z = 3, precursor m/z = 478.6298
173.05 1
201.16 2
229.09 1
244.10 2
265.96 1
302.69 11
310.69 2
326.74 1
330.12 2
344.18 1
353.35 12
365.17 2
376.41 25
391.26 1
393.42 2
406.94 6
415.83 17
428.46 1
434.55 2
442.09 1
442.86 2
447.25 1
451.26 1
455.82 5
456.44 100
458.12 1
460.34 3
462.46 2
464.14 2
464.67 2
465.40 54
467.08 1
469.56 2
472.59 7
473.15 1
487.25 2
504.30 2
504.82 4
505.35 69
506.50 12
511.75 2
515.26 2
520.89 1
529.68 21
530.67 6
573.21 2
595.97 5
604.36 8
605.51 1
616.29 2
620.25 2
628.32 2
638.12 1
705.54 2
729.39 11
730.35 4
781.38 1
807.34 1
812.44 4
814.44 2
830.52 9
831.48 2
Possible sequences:
  [TMT6plex]-M[Oxidation]QVILLDK[TMT6plex] | 0.25
Peak identities: 376.41 y1, 465.40 y6^2, 505.35 b2, 456.44 y6-H2O^2, 302.69 y3^2 or b3^2, 415.83 y5^2 or b5^2, 529.68 y7^2 or b7^2, 830.52 b5 or y5, 506.50 b2 M+1

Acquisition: The sample comes from Escherichia coli. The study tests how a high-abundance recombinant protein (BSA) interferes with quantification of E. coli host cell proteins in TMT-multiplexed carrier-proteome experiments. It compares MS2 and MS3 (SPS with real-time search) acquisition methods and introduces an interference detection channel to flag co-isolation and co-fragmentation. Sample conditions: strain: DH5-alpha; material: cell lysate digest; medium: LB broth. Enzymatic digestion was performed using trypsin. Precursors were fragmented using CID; instrument: Orbitrap Fusion. Expect fragment mass errors of up to 0.5 m/z.